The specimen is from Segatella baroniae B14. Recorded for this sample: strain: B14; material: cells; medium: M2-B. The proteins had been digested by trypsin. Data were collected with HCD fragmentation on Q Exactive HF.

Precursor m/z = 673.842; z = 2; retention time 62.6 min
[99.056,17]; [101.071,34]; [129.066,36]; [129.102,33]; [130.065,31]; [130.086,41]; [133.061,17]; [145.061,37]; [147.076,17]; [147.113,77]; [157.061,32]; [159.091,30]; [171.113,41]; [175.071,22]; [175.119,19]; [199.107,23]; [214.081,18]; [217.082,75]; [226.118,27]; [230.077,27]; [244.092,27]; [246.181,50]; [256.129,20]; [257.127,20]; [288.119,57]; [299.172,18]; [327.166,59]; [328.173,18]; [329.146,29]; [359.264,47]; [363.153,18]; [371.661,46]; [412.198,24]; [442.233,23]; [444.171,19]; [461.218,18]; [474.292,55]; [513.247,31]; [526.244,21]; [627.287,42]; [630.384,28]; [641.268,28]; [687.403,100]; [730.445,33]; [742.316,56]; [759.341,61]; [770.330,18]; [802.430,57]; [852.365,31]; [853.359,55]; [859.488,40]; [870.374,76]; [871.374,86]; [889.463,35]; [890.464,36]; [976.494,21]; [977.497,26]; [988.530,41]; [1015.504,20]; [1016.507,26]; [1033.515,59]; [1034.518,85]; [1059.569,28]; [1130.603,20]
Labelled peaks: 175.119 = y1 +R | 730.445 = y6 | 859.488 = y7 +E | 988.530 = y8 +E | 1059.569 = y9 +A | 1130.603 = y10 +A | 217.082 = b2 +TD | 288.119 = b3 +A
Call: TDAAEETLELVR - fairly high, 90%
Modified residues: none | Formula: C56H95N15O23 | Explained intensity: 13% | Taxon: Segatella baroniae | Precursor neutral mass: 1345.669 Da | Order not fixed by the main ion series: T1-D2, T7-V11
Another precursor seems to contribute: TPGAWNDQIGSSDGGVDLVK, charge 3, m/z 672.66; its peaks: 147.113 = y1 | 199.107 = b2 | 246.181 = y2 | 256.129 = b3 | 327.166 = b4 | 359.264 = y3 | 474.292 = y4 | 513.247 = b5 | 627.287 = b6 | 630.384 = y6 | 687.403 = y7 | 742.316 = b7 | 802.430 = y8 | 870.374 = b8 | 889.463 = y9 | 976.494 = y10 | 1033.515 = y11